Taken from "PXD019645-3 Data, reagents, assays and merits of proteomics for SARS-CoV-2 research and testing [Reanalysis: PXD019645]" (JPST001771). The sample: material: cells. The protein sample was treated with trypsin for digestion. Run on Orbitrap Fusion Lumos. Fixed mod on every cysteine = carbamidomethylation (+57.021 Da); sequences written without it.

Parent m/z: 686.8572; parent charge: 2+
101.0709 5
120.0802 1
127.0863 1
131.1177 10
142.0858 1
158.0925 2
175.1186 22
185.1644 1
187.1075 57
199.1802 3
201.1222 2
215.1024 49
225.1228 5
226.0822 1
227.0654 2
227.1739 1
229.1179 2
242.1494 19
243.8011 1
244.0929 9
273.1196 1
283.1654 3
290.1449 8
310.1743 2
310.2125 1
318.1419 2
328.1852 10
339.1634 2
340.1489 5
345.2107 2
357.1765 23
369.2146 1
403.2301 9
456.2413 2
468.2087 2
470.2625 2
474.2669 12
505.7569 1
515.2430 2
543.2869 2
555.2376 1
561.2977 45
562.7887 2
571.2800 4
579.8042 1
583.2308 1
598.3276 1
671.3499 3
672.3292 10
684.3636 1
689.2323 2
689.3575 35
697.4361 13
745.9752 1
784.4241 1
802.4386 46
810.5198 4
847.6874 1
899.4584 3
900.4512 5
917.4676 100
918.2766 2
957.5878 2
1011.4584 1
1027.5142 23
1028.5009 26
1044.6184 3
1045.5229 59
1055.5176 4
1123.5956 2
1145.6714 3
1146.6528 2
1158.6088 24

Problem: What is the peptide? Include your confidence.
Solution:
* DVLQDLQSALDR, 0.99

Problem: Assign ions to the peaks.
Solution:
imm. Q 101.0709
y1-NH3 158.0925
y1 175.1186
a2 187.1075
internal-DL-CO 201.1222
b2 215.1024
internal-DL 229.1179
internal-LQ 242.1494
internal-QD 244.0929
y2-NH3 273.1196
y2 290.1449
b3-H2O 310.1743
b3 328.1852
internal-LQD 357.1765
y3 403.2301
b4 456.2413
internal-LQDL 470.2625
y4 474.2669
y5-H2O 543.2869
y5 561.2977
y10^2 579.8042
y6-H2O 671.3499
y6-NH3 672.3292
b6 684.3636
y6 689.3575
y7-H2O 784.4241
y7 802.4386
y8-NH3 900.4512
y8 917.4676
y9-H2O 1027.5142
y9-NH3 1028.5009
y9 1045.5229
y10 1158.6088

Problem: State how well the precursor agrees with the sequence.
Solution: The m/z calculates to 686.8570, so the error is +0.3 ppm.

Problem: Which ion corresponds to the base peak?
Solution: m/z 917.4676 is due to y8, that is, the last 8 residues (DLQSALDR), charge 1+.

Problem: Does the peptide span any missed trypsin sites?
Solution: Count: 0.

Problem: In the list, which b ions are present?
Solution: b2, b3, b4 and b6.